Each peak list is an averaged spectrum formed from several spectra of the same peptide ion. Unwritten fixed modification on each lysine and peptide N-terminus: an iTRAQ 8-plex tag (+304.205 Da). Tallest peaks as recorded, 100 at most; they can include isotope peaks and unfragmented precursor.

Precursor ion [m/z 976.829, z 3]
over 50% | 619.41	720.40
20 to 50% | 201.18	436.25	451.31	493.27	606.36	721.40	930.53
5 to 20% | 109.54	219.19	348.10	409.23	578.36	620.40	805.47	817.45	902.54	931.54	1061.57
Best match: MGINPIMM[+15.9949]SAGELESGNAGEPAK (confidence 85%) / MGINPIM[+15.9949]MSAGELESGNAGEPAK (confidence 5%)
The site of the modification is ambiguous.
Mods: oxidation on M8
Calculated mass: 2927.4652 Da
Intensity explained: 85%
Bonds covered: 10 of 22
Protein match: Ribulose bisphosphate carboxylase/oxygenase activase, chloroplastic (RCA, P10896)
Position in protein: 182-204
Protein's organism: Arabidopsis thaliana
Order not shown by the fragments: M8-A18, G19-E20, P21-A22
Explained peaks for the leading candidate: b1 (436.25) | y1 (451.31) | b2 (493.27) | a3 (578.36) | b3 (606.36) | y3 (619.41) | y3 13C (620.40) | b4 (720.40) | b4 13C (721.40) | y5 (805.47) | b5 (817.45) | a6 (902.54) | b6 (930.53) | b6 13C (931.54) | b7 (1061.57)

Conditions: The specimen is from Arabidopsis thaliana. How were the ions fragmented? By HCD.